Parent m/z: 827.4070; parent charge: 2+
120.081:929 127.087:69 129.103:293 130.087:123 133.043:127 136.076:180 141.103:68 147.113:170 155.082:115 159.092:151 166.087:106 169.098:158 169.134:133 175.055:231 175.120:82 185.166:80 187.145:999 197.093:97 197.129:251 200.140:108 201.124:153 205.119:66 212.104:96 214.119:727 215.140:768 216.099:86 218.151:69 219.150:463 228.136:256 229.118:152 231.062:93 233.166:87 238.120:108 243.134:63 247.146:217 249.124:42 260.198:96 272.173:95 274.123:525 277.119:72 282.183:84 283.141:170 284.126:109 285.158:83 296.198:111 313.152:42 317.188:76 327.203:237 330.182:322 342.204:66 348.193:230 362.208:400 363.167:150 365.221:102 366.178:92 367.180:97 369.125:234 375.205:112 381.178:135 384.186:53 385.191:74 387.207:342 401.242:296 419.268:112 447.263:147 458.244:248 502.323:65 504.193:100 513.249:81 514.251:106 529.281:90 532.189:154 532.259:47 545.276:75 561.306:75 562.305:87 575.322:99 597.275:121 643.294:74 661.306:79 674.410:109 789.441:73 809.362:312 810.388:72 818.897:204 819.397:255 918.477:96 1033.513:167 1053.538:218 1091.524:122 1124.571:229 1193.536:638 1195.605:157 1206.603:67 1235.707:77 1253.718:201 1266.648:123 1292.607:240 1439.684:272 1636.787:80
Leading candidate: TIFVC[+57.0215]DEDATLELK, 99%
Mods: carbamidomethylation on C5
Monoisotopic mass: 1652.7967 Da
Precursor error: +1.6 ppm
Intensity explained: 36%
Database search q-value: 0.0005
Protein: Glucosamine-6-phosphate isomerase (NEMVEDRAFT_v1g180131, A7RND1)
Protein positions: 235-248
Observed mass: 1652.799 Da
Specificity: one end was not made by the enzyme
Identified fragments: 120.08 imm F; 129.10 y1-18; 130.09 y1-17; 133.04 imm C(cam); 147.11 y1; 187.15 a2; 197.13 b2-18; 215.14 b2; 260.20 y2; 362.21 b3; 502.32 y4; 597.28 y10^2+; 674.41 y6; 789.44 y7; 818.90 precursor-17^2+; 819.40 precursor-17^2+ 13C; 918.48 y8; 1033.51 y9; 1193.54 y10; 1292.61 y11; 1439.68 y12

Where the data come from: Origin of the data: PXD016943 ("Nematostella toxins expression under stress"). The material is from Nematostella vectensis. Experimental condition: material: whole polyps (3 females pooled); strain: North Carolina population; treatment: control (20 °C, normal conditions). Digestion of the proteins employed trypsin. The measurements used Q Exactive as the mass spectrometer and HCD for fragmentation.